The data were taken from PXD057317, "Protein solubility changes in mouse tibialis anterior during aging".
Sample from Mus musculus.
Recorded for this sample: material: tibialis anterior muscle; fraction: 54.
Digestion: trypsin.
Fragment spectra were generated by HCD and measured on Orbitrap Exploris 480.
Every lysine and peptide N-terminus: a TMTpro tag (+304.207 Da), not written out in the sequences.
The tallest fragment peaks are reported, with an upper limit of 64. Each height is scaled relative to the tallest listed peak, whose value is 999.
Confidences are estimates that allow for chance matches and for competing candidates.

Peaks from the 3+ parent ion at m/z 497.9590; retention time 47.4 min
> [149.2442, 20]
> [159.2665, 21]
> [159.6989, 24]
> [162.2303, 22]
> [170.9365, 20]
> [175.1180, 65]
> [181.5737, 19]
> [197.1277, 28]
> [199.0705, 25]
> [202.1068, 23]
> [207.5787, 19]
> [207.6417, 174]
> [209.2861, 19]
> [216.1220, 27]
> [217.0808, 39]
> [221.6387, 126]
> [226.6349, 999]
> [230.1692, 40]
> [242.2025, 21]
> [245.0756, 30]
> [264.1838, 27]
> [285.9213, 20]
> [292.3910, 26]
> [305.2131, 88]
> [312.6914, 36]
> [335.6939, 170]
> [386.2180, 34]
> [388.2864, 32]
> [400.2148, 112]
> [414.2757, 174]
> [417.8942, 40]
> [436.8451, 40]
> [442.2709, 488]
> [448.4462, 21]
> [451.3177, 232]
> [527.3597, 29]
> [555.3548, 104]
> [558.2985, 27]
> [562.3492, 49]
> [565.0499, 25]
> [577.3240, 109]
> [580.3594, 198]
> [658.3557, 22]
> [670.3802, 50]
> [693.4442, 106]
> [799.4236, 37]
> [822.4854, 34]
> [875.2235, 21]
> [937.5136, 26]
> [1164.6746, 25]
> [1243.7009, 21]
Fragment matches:
- 451.3177: y1+ +K
- 693.4442: y3+ +EI
- 822.4854: y4+ +E
- 937.5136: y5+ +D
- 442.2709: b1+ +H
- 221.6387: b1++
- 555.3548: b2+ +L
- 670.3802: b3+ +D
- 335.6939: b3++
- 799.4236: b4+ +E
- 400.2148: b4++
- 414.2757: a1+
- 527.3597: a2+
- 217.0808: int(DE-CO)
- 245.0756: int(DE)
- 305.2131: whole tag
Interpretation: HLDEEIK
Conf.: 60%
Could also be: HLDEIEK, 40%
The order of two neighbouring residues is in doubt.